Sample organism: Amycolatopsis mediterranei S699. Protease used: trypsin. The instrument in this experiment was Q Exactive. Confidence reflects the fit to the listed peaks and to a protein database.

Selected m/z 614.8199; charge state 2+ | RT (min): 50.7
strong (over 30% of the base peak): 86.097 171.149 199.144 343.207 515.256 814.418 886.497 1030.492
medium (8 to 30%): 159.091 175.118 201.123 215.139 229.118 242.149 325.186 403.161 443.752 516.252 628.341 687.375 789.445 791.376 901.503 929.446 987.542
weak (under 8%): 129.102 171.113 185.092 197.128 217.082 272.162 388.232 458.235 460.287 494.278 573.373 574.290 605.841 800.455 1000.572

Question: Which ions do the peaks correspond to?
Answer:
ion	m/z
y(3)	343.21
a(2)	171.15
y(9)	1030.49
y(5)	515.26
imm L/I	86.10
b(2)	199.14
y(7)	814.42
y(6)	628.34
y(8)	929.45
y(1)	175.12
imm W	159.09
int. TDW	403.16
int. VT	201.12
int. LG	171.11
int. TD	217.08
y(4)	458.24

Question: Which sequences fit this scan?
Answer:
#1 VVTDWLGDPAR (almost certain, 99%)
Likely also present: VEVTLLADGGVR (2+), giving b(2) 229.12, y(4) 388.23, y(6) 574.29, y(7) 687.38, y(9) 901.50, y(10) 1000.57